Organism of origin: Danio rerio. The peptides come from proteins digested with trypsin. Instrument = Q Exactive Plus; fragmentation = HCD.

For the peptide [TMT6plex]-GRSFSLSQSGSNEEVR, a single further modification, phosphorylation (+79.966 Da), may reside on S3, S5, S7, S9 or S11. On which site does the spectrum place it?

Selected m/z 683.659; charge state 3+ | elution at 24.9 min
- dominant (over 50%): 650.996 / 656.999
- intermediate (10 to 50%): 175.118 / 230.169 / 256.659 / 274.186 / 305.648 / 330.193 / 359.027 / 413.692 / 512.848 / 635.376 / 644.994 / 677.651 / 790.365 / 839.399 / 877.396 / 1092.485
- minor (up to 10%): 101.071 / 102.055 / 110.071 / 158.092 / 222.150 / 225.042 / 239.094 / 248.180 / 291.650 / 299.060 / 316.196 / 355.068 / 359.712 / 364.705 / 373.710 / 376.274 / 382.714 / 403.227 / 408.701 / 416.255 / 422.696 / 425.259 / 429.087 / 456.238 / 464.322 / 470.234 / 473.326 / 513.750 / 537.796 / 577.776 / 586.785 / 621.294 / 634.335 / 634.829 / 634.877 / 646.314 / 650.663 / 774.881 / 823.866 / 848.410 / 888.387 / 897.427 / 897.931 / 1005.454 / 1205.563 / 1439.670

Modification site S3, peptide [TMT6plex]-GRS[Phospho]FSLSQSGSNEEVR. Supporting ion data: b3^2 at 305.648 and y13 at 1439.670. Fit: S3, not S5. Supporting ion data: b3^2 at 305.648, y10 at 1092.485 and y11 at 1205.563. Fit: S3, not S7. Fits S3, not S9: b3^2 at 305.648, y8 at 877.396 and y10 at 1092.485.

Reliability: confident
Assignments:
101.071 immonium Q
102.055 immonium E
158.092 y1-NH3
175.118 y1
222.150 b2^2
230.169 tag ion
256.659 b3-H3PO4^2
274.186 y2
305.648 b3^2
330.193 b4-H3PO4^2
373.710 b5-H3PO4^2
403.227 y3
413.692 b5-H2O^2
422.696 b5^2
470.234 b6-H2O^2
513.750 b7-H2O^2
537.796 b8-H3PO4^2
577.776 b8-H2O^2
586.785 b8^2
621.294 b9-H2O^2
646.314 y5
650.996 precursor-H3PO4^3
677.651 precursor-H2O^3
774.881 b13-H3PO4^2
790.365 y7
823.866 b13^2
839.399 b14-H3PO4^2
877.396 y8
888.387 b14^2
1005.454 y9
1092.485 y10
1205.563 y11
1439.670 y13